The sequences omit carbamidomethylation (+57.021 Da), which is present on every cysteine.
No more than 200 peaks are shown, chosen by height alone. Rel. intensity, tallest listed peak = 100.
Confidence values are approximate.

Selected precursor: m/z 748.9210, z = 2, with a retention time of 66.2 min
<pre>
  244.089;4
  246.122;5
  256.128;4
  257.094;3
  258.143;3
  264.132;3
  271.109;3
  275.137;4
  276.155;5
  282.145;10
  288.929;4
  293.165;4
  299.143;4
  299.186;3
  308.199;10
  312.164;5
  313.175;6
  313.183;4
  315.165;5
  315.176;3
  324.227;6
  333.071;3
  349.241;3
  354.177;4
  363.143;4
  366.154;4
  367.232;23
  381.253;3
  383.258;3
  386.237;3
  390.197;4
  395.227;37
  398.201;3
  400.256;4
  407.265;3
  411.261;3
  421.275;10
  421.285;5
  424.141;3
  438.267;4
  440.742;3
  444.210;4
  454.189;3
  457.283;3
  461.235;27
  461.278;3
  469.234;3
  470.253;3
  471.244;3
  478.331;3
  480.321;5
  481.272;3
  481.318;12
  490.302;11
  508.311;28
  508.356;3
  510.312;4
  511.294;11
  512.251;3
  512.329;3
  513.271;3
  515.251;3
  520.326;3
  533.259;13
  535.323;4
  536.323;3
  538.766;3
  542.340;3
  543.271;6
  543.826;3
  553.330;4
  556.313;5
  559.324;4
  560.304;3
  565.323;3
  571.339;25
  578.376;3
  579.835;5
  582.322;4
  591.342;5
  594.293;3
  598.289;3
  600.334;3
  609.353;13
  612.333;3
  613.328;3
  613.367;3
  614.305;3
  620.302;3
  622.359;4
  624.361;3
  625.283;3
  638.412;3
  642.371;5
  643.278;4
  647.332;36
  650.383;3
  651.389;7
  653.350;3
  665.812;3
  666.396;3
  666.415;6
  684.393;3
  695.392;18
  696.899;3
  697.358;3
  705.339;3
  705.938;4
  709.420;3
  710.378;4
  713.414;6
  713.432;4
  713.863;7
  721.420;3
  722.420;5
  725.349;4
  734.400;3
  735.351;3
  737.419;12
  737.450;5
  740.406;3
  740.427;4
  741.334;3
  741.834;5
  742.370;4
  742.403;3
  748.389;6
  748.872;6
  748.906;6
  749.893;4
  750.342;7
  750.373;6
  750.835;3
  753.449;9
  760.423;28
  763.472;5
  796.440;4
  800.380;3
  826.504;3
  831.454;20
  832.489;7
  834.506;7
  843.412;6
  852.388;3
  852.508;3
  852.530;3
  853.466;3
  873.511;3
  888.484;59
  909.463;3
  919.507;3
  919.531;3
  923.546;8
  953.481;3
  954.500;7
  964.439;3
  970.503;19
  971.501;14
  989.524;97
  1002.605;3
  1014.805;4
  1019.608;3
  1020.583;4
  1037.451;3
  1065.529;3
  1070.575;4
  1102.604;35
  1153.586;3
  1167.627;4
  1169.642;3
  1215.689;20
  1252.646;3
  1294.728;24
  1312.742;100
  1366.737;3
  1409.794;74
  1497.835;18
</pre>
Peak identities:
276.155  y2 +EK
390.197  y3 +N
461.235  y4 +A
560.304  y5 +V
647.332  y6 +S
760.423  y7 +L
831.454  y8 +A
888.484  y9 +G
989.524  y10 +T
1102.604  y11 +L
1215.689  y12 +L
1312.742  y13 +P
1409.794  y14 +P
282.145  b3 +SPP
395.227  b4 +L
508.311  b5 +L
609.353  b6 +T
737.419  b8 +GA
258.143  y2-18
444.210  y4-17
543.271  y5-17
742.403  y7-18
1294.728  y13-18
264.132  b3-18
490.302  b5-18
591.342  b6-18
832.489  b9-18
919.531  b10-18
367.232  a4
709.420  a8
740.406  precursor-17^2
308.199  internal PPL
324.227  internal PLL
553.330  internal PLLTGA
Plausible peptides:
* SPPLLTGALSVANEK | high, 99%
Monoisotopic mass: 1495.8246 Da
Intensity explained: 53%
Precursor neutral mass: 1495.827 Da
Stretches of unproven order: E14-K15

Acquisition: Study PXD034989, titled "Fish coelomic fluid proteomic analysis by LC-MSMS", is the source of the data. The proteins were cleaved with trypsin. MS instrument: timsTOF Pro.